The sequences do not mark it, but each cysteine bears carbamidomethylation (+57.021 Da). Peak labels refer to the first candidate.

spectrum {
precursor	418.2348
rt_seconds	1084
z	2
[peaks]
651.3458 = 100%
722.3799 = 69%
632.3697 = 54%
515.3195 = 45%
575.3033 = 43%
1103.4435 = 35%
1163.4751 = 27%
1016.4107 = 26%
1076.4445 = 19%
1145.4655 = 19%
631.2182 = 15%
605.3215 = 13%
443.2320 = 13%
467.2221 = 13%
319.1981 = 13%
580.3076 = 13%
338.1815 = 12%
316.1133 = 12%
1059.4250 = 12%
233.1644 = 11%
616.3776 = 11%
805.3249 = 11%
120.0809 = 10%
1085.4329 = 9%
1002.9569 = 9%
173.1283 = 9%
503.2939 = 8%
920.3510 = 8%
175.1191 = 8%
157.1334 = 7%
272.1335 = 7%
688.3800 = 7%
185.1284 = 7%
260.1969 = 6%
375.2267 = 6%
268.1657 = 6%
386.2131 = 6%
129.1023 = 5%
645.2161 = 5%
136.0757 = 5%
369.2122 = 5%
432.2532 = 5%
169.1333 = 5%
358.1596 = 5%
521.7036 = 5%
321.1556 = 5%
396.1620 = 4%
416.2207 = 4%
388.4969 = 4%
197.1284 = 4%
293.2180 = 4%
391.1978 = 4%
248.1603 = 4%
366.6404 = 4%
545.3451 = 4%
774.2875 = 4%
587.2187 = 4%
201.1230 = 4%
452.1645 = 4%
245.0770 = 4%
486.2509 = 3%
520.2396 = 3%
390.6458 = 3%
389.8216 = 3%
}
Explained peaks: y1 (175.1191), y2 (338.1815), y3 (467.2221), y4 (580.3076), y5 (651.3458), y6 (722.3799), b2 (185.1284), y2-NH3 (321.1556), a2 (157.1334), imm Y (136.0757)
Assignment: LAALEYR
Match confidence: strong
Alternative assignments: -
PTMs: none | Formula: C38H62N10O11 | Error: -5.9 ppm | Explained intensity: 29% | Bond coverage: 6 of 6 | Order not fixed by the main ion series: none

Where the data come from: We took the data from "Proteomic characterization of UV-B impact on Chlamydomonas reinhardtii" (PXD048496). Organism: Chlamydomonas reinhardtii. Sample conditions: material: cells, membrane-enriched pellet; treatment: UV-B; time: 16 h; medium: High Salt Medium. Protease used: trypsin. Which instrument? Q Exactive HF.